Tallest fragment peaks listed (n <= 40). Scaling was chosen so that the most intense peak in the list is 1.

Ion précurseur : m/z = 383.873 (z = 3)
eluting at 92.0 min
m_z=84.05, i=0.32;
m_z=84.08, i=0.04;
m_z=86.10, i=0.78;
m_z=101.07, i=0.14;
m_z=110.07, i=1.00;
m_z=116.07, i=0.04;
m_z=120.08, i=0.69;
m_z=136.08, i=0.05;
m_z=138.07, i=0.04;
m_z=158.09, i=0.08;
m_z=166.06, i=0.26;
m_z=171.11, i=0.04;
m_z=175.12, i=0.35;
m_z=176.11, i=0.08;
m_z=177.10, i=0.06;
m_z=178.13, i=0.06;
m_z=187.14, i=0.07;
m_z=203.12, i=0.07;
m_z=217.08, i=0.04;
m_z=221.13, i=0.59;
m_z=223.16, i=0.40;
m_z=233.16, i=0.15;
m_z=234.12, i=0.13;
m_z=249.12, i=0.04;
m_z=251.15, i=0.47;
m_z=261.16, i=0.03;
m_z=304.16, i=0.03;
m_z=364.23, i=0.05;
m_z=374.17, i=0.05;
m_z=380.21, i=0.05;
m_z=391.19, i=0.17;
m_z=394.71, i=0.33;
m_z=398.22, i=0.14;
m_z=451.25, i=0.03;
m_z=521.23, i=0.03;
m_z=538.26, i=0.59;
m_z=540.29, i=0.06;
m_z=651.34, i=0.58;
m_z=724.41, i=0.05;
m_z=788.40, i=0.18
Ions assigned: 175.12 (y1) | 304.16 (y2) | 391.19 (y3) | 538.26 (y4) | 651.34 (y5) | 788.40 (y6) | 394.71 (y6++) | 451.25 (y7++) | 249.12 (b2) | 158.09 (y1-NH3) | 374.17 (y3-NH3) | 521.23 (y4-NH3) | 221.13 (a2) | 217.08 (internal SE) | 223.16 (internal IH-CO) | 233.16 (internal FI-CO) | 251.15 (internal IH) | 261.16 (internal FI) | 364.23 (internal IHI) | 398.22 (internal FIH) | 84.05 (Imm-E-H2O) | 86.10 (Imm-L/I) | 110.07 (Imm-H) | 120.08 (Imm-F)
Likeliest peptide: TFIHIFSER
How sure: 0.99
Modifications: none | Formula: C54H80N14O14 | Share of listed intensity explained: 85% | Backbone bonds with an ion: 7 of 8 | Neutral mass: 1148.597 Da

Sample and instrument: Species of origin: Glycine max. The sample: material: leaf; setting: growth chamber, vermiculite; time: 28 days after planting. The peptides result from digestion with trypsin. MS/MS acquired on Q Exactive HF.